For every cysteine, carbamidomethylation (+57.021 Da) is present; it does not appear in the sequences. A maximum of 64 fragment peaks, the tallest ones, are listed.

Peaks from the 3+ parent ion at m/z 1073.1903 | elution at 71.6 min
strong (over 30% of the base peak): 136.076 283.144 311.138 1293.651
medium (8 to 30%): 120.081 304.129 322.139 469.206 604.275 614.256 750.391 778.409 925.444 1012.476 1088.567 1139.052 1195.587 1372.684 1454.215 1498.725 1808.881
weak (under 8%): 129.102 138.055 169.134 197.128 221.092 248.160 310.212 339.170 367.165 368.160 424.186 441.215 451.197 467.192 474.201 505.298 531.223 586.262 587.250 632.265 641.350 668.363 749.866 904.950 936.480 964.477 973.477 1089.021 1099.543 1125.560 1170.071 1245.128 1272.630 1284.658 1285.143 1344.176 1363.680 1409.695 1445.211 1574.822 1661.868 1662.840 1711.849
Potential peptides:
  YFYGTPVITTEHPGGVPEFISPCYKETK (prob. 99%)
Modified residues: only the fixed ones
Theoretical neutral mass: 3216.5478 Da
Precursor mass error: +0.4 ppm
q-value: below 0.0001
Measured neutral mass: 3216.549 Da
Residues whose order the peaks leave open: Y1-F2, V7-I8, T9-E11, G14-V16, P17-E18, K25-E26, T27-K28
Marked peaks:
a2	283.144
imm Y	136.076
y23^2	1293.651
b2	311.138
y12	1498.725
imm F	120.081
y16	1808.881
y7	925.444
y26^2	1454.215
y8	1012.476
y25^2	1372.684
int(YGT-H2O)	304.129
y20^2	1139.052
int(YGT)	322.139
b22^2	1195.587
int(FYGT)	469.206
b5-H2O	614.256
a5	604.275
int(YG)	221.092
int(PV)	197.128
y23-NH3^2	1285.143
int(FYG)	368.160
b11	1272.630
y12^2	749.866
b3	474.201
int(PV-CO)	169.134
y16^2	904.950
y9	1125.560
y24^2	1344.176
y4	505.298
b5	632.265
y25-H2O^2	1363.680
int(PVITTE)	641.350
b18^2	973.477
y26-H2O^2	1445.211
b4	531.223
y23-H2O^2	1284.658
int(PVI)	310.212
y1-H2O	129.102
y5	668.363
y2	248.160
y15	1711.849
y22^2	1245.128
b18-H2O^2	964.477

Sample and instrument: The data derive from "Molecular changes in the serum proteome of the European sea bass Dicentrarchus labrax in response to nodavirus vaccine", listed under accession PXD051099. The material is from Dicentrarchus labrax. Recorded for this sample: material: blood serum. Enzyme used for proteolysis: trypsin. Measured on Orbitrap Exploris 480.